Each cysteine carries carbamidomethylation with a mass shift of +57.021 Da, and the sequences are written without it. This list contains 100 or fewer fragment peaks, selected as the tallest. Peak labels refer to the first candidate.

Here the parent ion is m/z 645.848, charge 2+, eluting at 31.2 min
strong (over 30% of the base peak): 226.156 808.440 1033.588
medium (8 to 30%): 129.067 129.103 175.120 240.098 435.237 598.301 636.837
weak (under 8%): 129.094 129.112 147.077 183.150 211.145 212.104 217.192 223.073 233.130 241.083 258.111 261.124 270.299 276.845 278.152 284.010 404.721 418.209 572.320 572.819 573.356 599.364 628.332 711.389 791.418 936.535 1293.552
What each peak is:
ion	m/z
y1 +R	175.120
y3 +PY	435.237
y4 +Y	598.301
y5 +L	711.389
y6 +P	808.440
y6(2+)	404.721
y7 +K	936.535
y8 +P	1033.588
b2 +EQ	258.111
y3-NH3	418.209
y6-NH3	791.418
y9-NH3(2+)	572.819
b2-H2O	240.098
b2-NH3	241.083
prec-H2O(2+)	636.837
int(PL-CO)	183.150
int(PL)	211.145
int(PK)	226.156
int(YP-CO)	233.130
int(YP)	261.124
Assignment: EQPKPLYPYR, 0.99
Formula: C61H91N15O16; Calculated monoisotopic mass: 1289.6768 Da; Share of listed intensity explained: 80%; Bonds covered: 7 of 9; Source protein: Centrosomal protein of 76 kDa (CEP76, Q8TAP6); Organism: Homo sapiens; Neutral mass: 1289.681 Da

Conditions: The sample was prepared from Homo sapiens. Fragmentation: HCD.